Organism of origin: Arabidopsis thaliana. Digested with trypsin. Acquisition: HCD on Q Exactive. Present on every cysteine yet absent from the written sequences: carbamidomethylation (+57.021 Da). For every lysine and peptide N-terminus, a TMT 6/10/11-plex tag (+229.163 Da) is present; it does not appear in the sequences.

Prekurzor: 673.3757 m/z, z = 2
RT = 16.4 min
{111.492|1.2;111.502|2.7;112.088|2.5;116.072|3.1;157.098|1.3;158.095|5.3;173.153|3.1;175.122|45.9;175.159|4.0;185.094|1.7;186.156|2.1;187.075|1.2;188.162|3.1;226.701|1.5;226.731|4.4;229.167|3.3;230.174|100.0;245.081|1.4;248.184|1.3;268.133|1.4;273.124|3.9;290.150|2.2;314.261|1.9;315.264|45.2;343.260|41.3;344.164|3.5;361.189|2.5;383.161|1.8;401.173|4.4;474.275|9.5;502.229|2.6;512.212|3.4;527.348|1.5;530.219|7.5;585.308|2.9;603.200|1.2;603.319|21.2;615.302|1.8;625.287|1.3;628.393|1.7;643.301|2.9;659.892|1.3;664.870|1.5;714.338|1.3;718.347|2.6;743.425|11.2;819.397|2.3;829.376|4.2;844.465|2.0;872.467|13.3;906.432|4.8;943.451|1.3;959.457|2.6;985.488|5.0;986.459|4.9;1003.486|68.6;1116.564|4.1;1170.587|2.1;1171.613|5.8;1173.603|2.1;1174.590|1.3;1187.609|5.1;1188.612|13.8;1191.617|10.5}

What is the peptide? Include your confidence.
IPSTDEIADR - 98%

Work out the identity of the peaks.
112.088 = Imm-R-17, 157.098 = int. PS-28, 158.095 = y1-17, 175.122 = y1, 185.094 = int. PS, 187.075 = int. AD, 230.174 = tag ion, 245.081 = int. DE, 273.124 = y2-17, 290.150 = y2, 315.264 = a1, 343.260 = b1, 344.164 = y3-17, 361.189 = y3, 401.173 = int. PSTD, 474.275 = y4, 527.348 = b3, 530.219 = int. PSTDE, 585.308 = y5-18, 603.319 = y5, 628.393 = b4, 643.301 = int. PSTDEI, 718.347 = y6, 743.425 = b5, 819.397 = y7, 844.465 = a6, 872.467 = b6, 906.432 = y8, 986.459 = y9-17, 1003.486 = y9, 1171.613 = b9

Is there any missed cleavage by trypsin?
Zero.

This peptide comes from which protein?
5-methyltetrahydropteroyltriglutamate--homocysteine methyltransferase 2 (MS2, Q9SRV5), residues 705 to 714 (not unique: other genes encoding it, 2).

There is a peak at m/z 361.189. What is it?
m/z 361.189 is assigned as y3, that is, the last 3 residues (ADR), charge 1+.

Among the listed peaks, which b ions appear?
b1, b3, b4, b5, b6 and b9.